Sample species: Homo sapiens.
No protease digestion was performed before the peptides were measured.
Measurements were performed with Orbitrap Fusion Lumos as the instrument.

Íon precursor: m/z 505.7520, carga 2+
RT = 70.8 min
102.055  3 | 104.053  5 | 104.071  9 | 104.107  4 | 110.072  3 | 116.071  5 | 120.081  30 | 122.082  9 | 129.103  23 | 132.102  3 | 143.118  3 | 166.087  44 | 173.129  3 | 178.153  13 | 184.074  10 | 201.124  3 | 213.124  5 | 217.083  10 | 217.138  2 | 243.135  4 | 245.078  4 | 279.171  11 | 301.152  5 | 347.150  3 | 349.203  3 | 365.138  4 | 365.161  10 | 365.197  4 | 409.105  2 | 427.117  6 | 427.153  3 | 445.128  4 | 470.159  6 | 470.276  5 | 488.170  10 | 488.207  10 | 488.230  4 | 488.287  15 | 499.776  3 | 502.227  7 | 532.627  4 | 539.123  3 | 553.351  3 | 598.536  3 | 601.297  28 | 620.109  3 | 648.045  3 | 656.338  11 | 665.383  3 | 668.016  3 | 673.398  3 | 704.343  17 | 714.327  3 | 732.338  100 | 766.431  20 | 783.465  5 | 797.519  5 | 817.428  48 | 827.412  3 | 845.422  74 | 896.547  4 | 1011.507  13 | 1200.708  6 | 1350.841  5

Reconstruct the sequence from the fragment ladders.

Precursor: m/z 505.7520; charge: 2+; neutral mass: 1009.489 Da.

Starting from water plus a proton (19.018), the y series reads from the C-terminus:
y1 166.087: +147.069 = F
y2 279.171: +113.084 = L/I
y 665.383: +386.212 = a gap, left open
y 766.431: +101.048 = T
The gap from the last y ion to the whole peptide (MH+) is 244.07, which corresponds to tentatively D + E, order unknown

The b series is read from the N-terminus and starts from a proton (1.007):
b2 245.078: +244.071 = tentatively D + E, or M(+15.99) + P, order unknown
b4 502.227: +257.149 = tentatively E + K, or R + T, order unknown
b5 601.297: +99.070 = V
b6 732.338: +131.041 = M
b7 845.422: +113.084 = L/I
MH+ less water exceeds the last b ion by 147.06, corresponding to F

Between the cleavages of b 502.227 and y 665.383, by the precursor mass: 156.11 = R

These steps get as far as <gap 244.071>TRVMLF, leaving the gaps open. I and L are not distinguished.

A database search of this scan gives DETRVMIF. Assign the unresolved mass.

Gap 244.071 -> DE (244.070)
The peptide's calculated mass is 1009.490 Da.

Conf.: confident
Peak assignments: y1 166.087 | y2 279.171 | y5 665.383 | y6 766.431 | b2 245.078 | b4 502.227 | b5 601.297 | b5^2+ 301.152 | b6 732.338 | b7 845.422 | b6-H2O 714.327 | b7-H2O 827.412 | a2 217.083 | a6 704.343 | a7 817.428 | imm(E) 102.055 | imm(M) 104.053 | imm(F) 120.081